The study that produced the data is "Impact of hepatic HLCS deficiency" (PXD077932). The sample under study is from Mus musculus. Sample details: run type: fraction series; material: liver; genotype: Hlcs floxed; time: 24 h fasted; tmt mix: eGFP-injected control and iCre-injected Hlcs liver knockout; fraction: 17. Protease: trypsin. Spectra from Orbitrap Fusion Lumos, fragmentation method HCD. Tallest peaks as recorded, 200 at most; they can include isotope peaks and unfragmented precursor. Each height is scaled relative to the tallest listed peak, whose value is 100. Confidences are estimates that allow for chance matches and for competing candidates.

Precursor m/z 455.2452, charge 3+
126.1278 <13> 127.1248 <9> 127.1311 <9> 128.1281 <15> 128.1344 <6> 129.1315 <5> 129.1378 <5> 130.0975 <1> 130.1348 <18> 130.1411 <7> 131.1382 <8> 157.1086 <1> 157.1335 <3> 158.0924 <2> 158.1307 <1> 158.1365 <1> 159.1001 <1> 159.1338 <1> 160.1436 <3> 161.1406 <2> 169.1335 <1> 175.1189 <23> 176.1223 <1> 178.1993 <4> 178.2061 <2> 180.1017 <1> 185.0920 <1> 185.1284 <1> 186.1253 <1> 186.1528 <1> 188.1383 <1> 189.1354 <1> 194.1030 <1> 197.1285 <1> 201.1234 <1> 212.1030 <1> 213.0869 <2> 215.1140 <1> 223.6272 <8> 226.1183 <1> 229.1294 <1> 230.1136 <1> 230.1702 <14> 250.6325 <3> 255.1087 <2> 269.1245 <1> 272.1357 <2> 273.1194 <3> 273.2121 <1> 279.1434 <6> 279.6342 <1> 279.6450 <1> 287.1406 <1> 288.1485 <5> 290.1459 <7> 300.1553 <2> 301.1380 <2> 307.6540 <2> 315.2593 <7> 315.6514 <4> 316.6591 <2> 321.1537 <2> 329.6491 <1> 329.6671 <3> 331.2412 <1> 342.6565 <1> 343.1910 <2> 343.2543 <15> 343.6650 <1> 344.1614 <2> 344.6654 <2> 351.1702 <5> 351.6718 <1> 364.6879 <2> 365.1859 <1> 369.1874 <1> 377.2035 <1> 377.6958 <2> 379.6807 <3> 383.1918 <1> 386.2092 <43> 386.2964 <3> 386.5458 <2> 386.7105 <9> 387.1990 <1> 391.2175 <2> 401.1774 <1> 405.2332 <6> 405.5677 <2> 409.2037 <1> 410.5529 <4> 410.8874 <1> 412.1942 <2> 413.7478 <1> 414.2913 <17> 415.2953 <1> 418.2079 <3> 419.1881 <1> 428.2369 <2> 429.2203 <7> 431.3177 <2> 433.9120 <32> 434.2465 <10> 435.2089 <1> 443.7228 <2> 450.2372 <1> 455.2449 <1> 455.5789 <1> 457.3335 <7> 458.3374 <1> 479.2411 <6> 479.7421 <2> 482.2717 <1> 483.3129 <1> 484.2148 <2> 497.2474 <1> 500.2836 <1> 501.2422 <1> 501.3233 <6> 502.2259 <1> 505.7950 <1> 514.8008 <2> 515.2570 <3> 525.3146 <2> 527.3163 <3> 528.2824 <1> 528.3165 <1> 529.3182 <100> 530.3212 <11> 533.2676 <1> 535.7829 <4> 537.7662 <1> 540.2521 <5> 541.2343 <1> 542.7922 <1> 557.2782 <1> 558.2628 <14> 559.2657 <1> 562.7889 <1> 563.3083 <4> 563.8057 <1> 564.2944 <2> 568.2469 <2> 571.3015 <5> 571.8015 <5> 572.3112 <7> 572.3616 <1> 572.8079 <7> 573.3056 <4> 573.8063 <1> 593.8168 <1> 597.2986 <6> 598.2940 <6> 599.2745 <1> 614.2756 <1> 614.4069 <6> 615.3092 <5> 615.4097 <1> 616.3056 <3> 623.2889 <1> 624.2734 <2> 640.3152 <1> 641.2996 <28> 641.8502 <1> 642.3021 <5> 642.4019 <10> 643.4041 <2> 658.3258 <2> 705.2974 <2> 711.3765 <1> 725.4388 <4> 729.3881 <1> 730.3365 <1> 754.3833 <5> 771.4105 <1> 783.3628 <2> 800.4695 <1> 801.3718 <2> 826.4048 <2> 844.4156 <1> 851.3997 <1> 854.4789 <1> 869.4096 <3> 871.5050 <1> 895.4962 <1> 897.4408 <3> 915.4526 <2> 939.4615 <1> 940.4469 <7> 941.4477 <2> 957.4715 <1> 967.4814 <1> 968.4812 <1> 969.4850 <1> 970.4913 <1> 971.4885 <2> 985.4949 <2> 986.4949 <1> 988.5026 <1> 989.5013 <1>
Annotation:
175.1189: y1 +R
290.1459: y2 +D
223.6272: y3(2+) +R
288.1485: y4(2+) +E
418.2079: y6(2+) +LM(ox)
343.2543: b1 +(tmt)-L
414.2913: b2 +A
529.3182: b3 +D
642.4019: b4 +L
157.1086: y1-H2O
158.0924: y1-NH3
272.1357: y2-H2O
273.1194: y2-NH3
428.2369: y3-H2O
429.2203: y3-NH3
215.1140: y3-NH3(2+)
557.2782: y4-H2O
558.2628: y4-NH3
279.1434: y4-H2O(2+)
279.6342: y4-NH3(2+)
658.3258: y5-CH4SO
705.2974: y5-NH3
771.4105: y6-CH4SO
386.2092: y6-CH4SO(2+)
409.2037: y6-H2O(2+)
957.4715: y8-CH4SO
725.4388: b5-CH4SO
854.4789: b6-CH4SO
315.2593: a1
386.2964: a2
501.3233: a3
614.4069: a4
433.9120: precursor-CH4SO(3+)
455.2449: precursor(3+)
300.1553: int. ADL
401.1774: int. ERD
230.1702: intact tag
126.1278: tag reporter
127.1248: tag reporter
127.1311: tag reporter
128.1281: tag reporter
128.1344: tag reporter
129.1315: tag reporter
129.1378: tag reporter
130.1348: tag reporter
130.1411: tag reporter
131.1382: tag reporter
176.1223: y1+i
279.6450: y4-H2O(2+)+i
386.7105: y6-CH4SO(2+)+i
415.2953: b2+i
434.2465: precursor-CH4SO(3+)+i
455.5789: precursor(3+)+i
530.3212: b3+i
559.2657: y4-NH3+i
615.4097: a4+i
643.4041: b4+i
Candidate peptides: {"(tmt)-LADLM(ox)ERDR": 0.99}
PTMs: a TMT 6/10/11-plex tag on the N-terminus and oxidation on M5
Formula: C53[13C]4H99N16[15N]O19S
Theoretical neutral mass: 1362.7128 Da
Share of listed intensity explained: 61%
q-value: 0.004
Order not fixed by the main ion series: none